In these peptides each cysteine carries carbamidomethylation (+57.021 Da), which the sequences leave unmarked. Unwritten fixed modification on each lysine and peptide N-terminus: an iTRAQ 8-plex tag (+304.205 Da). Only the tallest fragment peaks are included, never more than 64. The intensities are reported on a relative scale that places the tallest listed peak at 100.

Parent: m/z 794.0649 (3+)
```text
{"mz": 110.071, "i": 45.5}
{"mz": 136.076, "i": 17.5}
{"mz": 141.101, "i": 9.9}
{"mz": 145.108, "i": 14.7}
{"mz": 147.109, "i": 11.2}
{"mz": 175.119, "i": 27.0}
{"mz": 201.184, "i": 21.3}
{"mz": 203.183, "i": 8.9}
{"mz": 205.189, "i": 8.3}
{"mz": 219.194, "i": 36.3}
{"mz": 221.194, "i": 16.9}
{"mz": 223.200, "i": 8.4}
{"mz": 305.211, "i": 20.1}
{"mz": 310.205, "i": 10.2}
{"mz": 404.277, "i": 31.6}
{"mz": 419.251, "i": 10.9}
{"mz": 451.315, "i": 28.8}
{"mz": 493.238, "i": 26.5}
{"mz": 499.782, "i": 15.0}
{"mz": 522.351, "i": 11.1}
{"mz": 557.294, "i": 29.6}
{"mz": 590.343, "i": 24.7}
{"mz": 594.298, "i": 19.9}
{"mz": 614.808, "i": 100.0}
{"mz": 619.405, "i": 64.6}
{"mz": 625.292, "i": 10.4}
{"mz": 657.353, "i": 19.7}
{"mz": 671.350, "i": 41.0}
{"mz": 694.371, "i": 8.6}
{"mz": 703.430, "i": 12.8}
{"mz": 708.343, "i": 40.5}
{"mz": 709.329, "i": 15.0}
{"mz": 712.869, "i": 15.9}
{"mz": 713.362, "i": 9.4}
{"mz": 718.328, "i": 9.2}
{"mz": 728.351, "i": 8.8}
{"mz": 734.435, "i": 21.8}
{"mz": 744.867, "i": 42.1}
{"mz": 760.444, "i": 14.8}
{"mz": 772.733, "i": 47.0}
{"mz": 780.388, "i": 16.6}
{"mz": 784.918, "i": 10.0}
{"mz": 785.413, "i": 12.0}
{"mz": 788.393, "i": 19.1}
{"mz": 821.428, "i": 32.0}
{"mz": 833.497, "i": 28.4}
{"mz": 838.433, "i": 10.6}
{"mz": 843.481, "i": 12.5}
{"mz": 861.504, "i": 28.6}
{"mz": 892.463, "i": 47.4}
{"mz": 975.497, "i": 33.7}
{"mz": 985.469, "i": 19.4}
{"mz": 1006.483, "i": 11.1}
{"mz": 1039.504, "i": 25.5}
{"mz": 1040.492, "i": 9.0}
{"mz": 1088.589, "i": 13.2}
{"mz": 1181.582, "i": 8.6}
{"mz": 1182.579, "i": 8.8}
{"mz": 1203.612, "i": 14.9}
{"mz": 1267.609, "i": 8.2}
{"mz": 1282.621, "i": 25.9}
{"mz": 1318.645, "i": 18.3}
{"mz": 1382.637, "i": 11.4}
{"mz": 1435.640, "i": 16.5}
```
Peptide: VGEIGTHDDLM[+15.9949]ALNGQYAR, probability 99%
Chemical formula: C94[13C]7H162N29[15N]O34S
Precursor mass error: -2.8 ppm
Matched intensity: 61%
Bond coverage: 14 of 18
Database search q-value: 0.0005
Source protein: Uncharacterized protein (PHATRDRAFT_bd1613, B7S3T5)
Protein positions: 839-857
Species: Phaeodactylum tricornutum
Observed mass: 2379.173 Da
Order not shown by the fragments: G2-E3, G15-A18
Peak identities: immonium H (110.07); immonium Y (136.08); y1 (175.12); whole tag (305.21); b1 (404.28); b7++ (499.78); b8++ (557.29); b3 (590.34); y5 (594.30); b9++ (614.81); b10++ (671.35); b4 (703.43); y6 (708.34); b11++ (744.87); b5 (760.44); prec-CH4SO+++ (772.73); b12++ (780.39); prec-NH3+++ (788.39); y7 (821.43); a6 (833.50); b6-H2O (843.48); b6 (861.50); y8 (892.46); y9-CH4SO (975.50); y9 (1039.50); y10-CH4SO (1088.59); y11-CH4SO (1203.61); y11 (1267.61); y12-CH4SO (1318.65); y12 (1382.64)

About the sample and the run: Biological source: Phaeodactylum tricornutum. The sample: material: cells. Digestion was done with trypsin. Analysis was carried out on LTQ Orbitrap Velos.